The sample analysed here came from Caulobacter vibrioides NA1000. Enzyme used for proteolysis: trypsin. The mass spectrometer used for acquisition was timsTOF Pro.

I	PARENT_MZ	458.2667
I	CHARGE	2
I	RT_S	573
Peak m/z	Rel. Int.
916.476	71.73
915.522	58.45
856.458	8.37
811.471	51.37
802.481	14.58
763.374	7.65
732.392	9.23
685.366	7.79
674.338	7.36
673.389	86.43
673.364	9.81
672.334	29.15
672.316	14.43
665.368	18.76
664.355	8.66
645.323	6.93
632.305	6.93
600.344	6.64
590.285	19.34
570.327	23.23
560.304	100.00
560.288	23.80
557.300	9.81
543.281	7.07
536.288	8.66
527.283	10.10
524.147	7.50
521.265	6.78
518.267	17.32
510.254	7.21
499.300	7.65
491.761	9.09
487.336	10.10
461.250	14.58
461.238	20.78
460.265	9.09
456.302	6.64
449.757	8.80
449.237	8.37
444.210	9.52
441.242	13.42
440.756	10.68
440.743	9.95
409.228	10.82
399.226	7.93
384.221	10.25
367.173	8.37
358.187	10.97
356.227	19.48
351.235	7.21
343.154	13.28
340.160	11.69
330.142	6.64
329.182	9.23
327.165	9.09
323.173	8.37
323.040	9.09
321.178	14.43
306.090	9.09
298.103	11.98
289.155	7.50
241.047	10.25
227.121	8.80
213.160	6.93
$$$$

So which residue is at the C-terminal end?
K, that is, lysine.

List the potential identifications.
{"NKLVDQAK": 0.99}

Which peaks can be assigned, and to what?
y4 (461.238); y5 +V (560.304); y6 +L (673.389); b3 +NKL (356.227); b5 +VD (570.327); y3-NH3 (329.182); y4-NH3 (444.210); y5-NH3 (543.281); precursor-NH3^2 (449.757); precursor (915.522)

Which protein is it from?
Ketol-acid reductoisomerase (NADP(+)) (ilvC, B8GXW2), residues 331 to 338.